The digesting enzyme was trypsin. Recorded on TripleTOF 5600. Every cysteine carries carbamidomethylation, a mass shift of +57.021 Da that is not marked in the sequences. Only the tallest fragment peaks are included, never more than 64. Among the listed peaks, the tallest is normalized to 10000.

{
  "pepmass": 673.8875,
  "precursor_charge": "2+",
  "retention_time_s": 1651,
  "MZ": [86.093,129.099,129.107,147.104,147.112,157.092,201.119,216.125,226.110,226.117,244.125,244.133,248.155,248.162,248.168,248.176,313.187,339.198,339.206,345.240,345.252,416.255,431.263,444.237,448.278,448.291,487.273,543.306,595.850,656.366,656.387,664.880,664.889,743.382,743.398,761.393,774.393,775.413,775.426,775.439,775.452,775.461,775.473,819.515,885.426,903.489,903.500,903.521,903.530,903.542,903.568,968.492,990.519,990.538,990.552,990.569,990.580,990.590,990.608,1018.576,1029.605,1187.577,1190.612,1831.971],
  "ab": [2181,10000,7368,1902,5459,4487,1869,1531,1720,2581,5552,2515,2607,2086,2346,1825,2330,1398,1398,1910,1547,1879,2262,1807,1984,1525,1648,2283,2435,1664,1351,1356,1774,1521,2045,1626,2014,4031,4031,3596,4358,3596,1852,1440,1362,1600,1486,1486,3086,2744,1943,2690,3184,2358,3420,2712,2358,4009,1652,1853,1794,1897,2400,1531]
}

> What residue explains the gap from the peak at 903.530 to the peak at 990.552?
Peak-to-peak difference 87.022; matches serine (S), residue mass 87.032.

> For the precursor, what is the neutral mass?
Using (m/z − 1.00728) × 2, the mass is 1345.760 Da.

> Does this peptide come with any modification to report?
No, none.

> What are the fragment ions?
147.112 is y1; 226.117 is b3-H2O; 244.133 is b3; 248.162 is y2; 339.206 is b4-H2O; 416.255 is a5; 444.237 is b5; 448.278 is y4; 487.273 is y10-NH3(2+); 595.850 is y12(2+); 664.880 is precursor-H2O(2+); 775.426 is y8; 903.530 is y9; 990.552 is y10

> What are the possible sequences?
GVSLSKGGNVSLTK (confidence 99%)

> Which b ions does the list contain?
b3 and b5.

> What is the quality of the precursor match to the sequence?
The calculated value is m/z 673.8855, and the resulting error is +2.9 ppm.

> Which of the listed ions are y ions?
y1, y2, y4, y8, y9, y10 and y12.